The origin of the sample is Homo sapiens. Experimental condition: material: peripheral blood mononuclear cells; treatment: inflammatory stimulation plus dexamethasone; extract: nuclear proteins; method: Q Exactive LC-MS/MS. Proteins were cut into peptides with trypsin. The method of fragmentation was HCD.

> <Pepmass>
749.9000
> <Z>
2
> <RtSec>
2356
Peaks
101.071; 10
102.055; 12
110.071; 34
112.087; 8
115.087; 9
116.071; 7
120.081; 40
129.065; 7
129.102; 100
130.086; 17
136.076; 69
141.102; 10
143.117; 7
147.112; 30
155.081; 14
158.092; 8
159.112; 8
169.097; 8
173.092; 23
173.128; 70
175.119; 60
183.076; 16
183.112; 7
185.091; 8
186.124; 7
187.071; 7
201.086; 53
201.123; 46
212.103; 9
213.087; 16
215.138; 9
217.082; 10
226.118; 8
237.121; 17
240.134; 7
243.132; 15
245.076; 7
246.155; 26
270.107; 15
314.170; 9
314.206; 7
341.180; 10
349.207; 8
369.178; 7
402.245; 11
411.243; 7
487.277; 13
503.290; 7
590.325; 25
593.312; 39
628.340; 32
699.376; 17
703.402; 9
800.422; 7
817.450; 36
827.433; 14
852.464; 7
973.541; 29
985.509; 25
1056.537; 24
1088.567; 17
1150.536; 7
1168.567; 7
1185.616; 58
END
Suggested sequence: EALPDGVNISKEAR
Confidence: 99%
Elemental formula: C63H107N19O23
Calculated mass: 1497.7787 Da
Mass error: +4.5 ppm
Matched intensity: 38%
Backbone bonds with an ion: 10 of 13
Stretches of unproven order: E1-A2, G6-V7, K11-E12
Peak labels: 175.119 y1 | 246.155 y2 | 503.290 y4 | 590.325 y5 | 703.402 y6 | 817.450 y7 | 973.541 y9 | 487.277 y9++ | 1088.567 y10 | 1185.616 y11 | 593.312 y11++ | 201.086 b2 | 314.170 b3 | 158.092 y1-NH3 | 800.422 y7-NH3 | 183.076 b2-H2O | 102.055 a1 | 173.092 a2 | 270.107 int PDG | 369.178 int PDGV | 112.087 imm R-NH3